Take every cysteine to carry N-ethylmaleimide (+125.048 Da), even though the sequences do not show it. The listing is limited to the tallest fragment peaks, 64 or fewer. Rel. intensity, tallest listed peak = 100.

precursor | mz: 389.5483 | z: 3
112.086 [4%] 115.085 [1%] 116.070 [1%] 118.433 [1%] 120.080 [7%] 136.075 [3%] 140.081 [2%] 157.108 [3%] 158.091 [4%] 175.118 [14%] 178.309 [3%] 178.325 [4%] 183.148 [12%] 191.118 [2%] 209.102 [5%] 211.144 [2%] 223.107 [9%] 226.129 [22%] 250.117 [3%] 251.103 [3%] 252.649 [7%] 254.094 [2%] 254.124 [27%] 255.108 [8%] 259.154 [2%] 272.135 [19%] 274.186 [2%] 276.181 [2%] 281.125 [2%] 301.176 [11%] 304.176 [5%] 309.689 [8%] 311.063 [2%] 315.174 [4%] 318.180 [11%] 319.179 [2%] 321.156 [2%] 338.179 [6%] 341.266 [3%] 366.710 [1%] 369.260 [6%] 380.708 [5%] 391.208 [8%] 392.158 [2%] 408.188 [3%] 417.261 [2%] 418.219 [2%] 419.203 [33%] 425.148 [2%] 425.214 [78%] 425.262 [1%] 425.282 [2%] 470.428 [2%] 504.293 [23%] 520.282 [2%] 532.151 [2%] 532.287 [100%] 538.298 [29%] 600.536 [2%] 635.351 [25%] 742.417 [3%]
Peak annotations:
175.118 → y1
338.179 → y2
425.214 → y3
538.298 → y4
635.351 → y5
318.180 → y5++
272.135 → b2
419.203 → b3
532.287 → b4
315.174 → b5++
742.417 → b6
157.108 → y1-H2O
158.091 → y1-NH3
321.156 → y2-NH3
408.188 → y3-NH3
254.124 → b2-H2O
255.108 → b2-NH3
391.208 → a3
504.293 → a4
183.148 → internal LP-CO
211.144 → internal LP
223.107 → internal SY-CO
251.103 → internal SY
276.181 → internal RF-CO
304.176 → internal RF
417.261 → internal RFL
112.086 → immonium R-NH3
120.080 → immonium F
136.075 → immonium Y
What it could be: {"DRFLPISYR": "firm, 99%"}
Precursor mass error: -1.1 ppm
Intensity explained: 80%
Bond coverage: 7 of 8
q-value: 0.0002
Order taken from the database: D1-R2

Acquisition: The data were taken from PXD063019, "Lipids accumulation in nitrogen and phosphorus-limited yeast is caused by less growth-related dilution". The study's record names Yarrowia lipolytica and Rhodotorula toruloides. Recorded for this sample: strain: IFO0880; material: cells; method: label-free data-dependent acquisition, Orbitrap Fusion Lumos. The protein sample was treated with trypsin for digestion. The peptide ions were fragmented by HCD.